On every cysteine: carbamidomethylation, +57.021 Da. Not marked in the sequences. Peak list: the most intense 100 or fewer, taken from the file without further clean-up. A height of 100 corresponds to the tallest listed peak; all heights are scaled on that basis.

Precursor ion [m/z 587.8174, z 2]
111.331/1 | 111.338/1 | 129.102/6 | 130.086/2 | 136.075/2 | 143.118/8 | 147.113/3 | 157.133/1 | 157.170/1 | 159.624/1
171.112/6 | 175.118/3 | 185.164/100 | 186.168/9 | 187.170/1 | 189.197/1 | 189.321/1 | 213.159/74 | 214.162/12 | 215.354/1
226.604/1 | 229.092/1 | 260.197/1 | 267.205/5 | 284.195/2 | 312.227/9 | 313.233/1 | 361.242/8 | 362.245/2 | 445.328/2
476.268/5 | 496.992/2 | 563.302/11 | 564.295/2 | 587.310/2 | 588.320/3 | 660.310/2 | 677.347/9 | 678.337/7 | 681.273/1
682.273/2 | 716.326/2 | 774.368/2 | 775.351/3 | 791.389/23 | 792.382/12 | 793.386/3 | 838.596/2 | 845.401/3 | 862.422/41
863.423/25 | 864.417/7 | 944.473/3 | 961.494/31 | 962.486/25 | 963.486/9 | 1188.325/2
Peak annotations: 147.11 [y1 +K] | 260.20 [y2 +L] | 361.24 [y3 +T] | 476.27 [y4 +D] | 563.30 [y5 +S] | 677.35 [y6 +N] | 791.39 [y7 +N] | 862.42 [y8 +A] | 961.49 [y9 +V] | 213.16 [b2 +VL] | 312.23 [b3 +V] | 129.10 [y1-H2O] | 130.09 [y1-NH3] | 660.31 [y6-NH3] | 774.37 [y7-NH3] | 845.40 [y8-NH3] | 944.47 [y9-NH3] | 185.16 [a2] | 143.12 [internal-VA-CO] | 171.11 [internal-VA] | 229.09 [internal-NN] | 284.20 [internal-LVA] | 186.17 [a2 M+1] | 187.17 [a2 M+2] | 214.16 [b2 M+1] | 313.23 [b3 M+1] | 362.25 [y3 M+1] | 863.42 [y8 M+1]
Candidate peptides:
- VLVANNSDTLK isolated at M+1 (fairly high)
Share of listed intensity explained: 79%; Backbone bonds with an ion: 9 of 10; Organism: Homo sapiens; Neutral mass: 1173.620 Da (M+1 peak)

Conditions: This one is from Homo sapiens. The digest was prepared with trypsin. Fragmented by HCD.